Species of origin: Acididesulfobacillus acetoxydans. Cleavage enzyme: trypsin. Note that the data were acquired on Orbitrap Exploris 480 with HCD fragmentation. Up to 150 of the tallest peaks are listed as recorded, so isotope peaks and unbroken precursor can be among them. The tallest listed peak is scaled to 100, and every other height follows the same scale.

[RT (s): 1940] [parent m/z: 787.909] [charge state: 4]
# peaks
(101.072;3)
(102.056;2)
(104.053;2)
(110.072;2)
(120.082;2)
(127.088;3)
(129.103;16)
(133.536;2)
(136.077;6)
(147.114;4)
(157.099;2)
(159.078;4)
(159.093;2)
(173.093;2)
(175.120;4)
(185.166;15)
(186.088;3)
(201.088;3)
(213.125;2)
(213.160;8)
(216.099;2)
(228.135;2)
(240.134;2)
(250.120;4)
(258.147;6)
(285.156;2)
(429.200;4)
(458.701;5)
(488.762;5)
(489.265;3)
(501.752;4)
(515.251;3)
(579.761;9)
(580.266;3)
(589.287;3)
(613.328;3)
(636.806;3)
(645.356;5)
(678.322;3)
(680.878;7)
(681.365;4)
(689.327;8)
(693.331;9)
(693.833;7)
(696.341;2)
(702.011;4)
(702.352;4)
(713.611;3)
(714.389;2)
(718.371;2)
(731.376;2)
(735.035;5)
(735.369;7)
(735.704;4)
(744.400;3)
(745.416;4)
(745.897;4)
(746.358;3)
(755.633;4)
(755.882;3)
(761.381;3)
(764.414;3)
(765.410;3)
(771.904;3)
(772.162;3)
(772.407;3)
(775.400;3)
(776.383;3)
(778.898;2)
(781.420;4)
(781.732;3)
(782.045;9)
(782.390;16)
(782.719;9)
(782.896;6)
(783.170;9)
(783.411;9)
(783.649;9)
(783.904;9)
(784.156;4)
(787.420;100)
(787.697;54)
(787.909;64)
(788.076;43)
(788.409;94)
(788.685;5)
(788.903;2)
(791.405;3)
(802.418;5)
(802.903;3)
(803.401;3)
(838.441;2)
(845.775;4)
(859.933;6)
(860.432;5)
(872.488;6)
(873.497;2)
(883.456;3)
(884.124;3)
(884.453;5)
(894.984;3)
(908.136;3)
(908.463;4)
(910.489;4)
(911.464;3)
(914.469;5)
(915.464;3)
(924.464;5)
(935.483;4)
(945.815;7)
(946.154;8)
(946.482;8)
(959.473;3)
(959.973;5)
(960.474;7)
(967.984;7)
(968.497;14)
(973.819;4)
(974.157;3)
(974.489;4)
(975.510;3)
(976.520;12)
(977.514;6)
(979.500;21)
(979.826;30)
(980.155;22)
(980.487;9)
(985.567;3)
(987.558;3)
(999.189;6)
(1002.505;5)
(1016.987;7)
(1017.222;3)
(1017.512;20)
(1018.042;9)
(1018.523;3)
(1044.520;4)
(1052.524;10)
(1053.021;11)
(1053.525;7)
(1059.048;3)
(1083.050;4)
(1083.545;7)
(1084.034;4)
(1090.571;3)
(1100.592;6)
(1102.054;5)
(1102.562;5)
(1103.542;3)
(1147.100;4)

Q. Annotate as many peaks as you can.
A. immonium E (102.056) | immonium M (104.053) | immonium W (159.093) | y1 (175.120) | a2 (185.166) | b2 (213.160) | internal ADLE (429.200) | y11^2 (680.878) | y12^2 (745.416) | precursor-H2O^4 (783.411) | precursor-NH3^4 (783.649) | precursor-NH3^4 iso1 (783.904) | precursor-NH3^4 iso2 (784.156) | precursor^4 (787.909) | b8-H2O (838.441) | y21^3 (845.775) | y14^2 (859.933) | y14^2 iso1 (860.432) | y22^3 (884.124) | y22^3 iso1 (884.453) | y15^2 (910.489) | y24^3 (945.815) | y24^3 iso1 (946.154) | y24^3 iso2 (946.482) | y16-NH3^2 (959.473) | y16-NH3^2 iso1 (959.973) | y16-NH3^2 iso2 (960.474) | y16^2 (967.984) | y25^3 (979.500) | y25^3 iso1 (979.826) | y25^3 iso2 (980.155) | y25^3 iso3 (980.487) | y17^2 (1017.512) | b18^2 (1044.520) | y18^2 (1083.050) | y18^2 iso1 (1083.545) | y19^2 (1147.100)

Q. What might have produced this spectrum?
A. VLTNADLEKMVDTNDEWITTRTGIKER (firm, 99%)

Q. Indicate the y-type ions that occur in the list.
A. y1, y11, y12, y14, y15, y16, y17, y18, y19, y21, y22, y24 and y25.

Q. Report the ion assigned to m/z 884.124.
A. At m/z 884.124 the ion is y22^3, which denotes the last 22 residues (DLEKMVDTNDEWITTRTGIKER), charge 3+.